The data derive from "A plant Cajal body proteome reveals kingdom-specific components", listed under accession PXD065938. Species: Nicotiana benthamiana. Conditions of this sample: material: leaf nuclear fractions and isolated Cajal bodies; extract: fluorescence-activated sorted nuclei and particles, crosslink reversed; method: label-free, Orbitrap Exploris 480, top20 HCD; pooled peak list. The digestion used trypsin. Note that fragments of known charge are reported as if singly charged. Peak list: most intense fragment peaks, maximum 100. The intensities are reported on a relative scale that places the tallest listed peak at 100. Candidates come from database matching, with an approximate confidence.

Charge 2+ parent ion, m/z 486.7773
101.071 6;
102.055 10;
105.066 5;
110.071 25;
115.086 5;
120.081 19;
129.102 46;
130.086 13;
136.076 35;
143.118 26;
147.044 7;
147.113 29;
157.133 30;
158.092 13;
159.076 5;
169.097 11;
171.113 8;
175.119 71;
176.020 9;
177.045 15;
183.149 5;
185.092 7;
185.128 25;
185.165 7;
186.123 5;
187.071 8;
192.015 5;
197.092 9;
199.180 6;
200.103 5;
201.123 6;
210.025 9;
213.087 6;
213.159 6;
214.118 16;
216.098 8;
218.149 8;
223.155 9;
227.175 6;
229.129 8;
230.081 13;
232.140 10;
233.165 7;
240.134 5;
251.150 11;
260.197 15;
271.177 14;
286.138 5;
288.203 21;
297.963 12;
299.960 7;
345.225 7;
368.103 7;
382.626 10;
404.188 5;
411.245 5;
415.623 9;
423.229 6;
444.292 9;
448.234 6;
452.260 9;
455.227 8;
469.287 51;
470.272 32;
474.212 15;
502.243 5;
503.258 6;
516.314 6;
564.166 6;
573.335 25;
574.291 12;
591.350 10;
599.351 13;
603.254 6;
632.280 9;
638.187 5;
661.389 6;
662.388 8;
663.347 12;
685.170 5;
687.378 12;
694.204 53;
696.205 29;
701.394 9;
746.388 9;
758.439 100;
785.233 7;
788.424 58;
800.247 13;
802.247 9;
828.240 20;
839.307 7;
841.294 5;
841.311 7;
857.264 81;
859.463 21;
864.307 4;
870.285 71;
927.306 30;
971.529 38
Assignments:
mz,ion
175.119,y1
232.140,y2
345.225,y3
444.292,y4
573.335,y5
701.394,y6
788.424,y7
859.463,y8
185.128,b2
158.092,y1-NH3
157.133,a2
101.071,Q immonium
102.055,E immonium
First choice: LASQEVLGR
Assignment confidence: confident
Runners-up: none found
Modified residues: none; Molecular formula: C41H73N13O14; Theoretical neutral mass: 971.5400 Da; Cleavages seen: 8 of 8; Neutral mass: 971.540 Da; Residues whose order the peaks leave open: none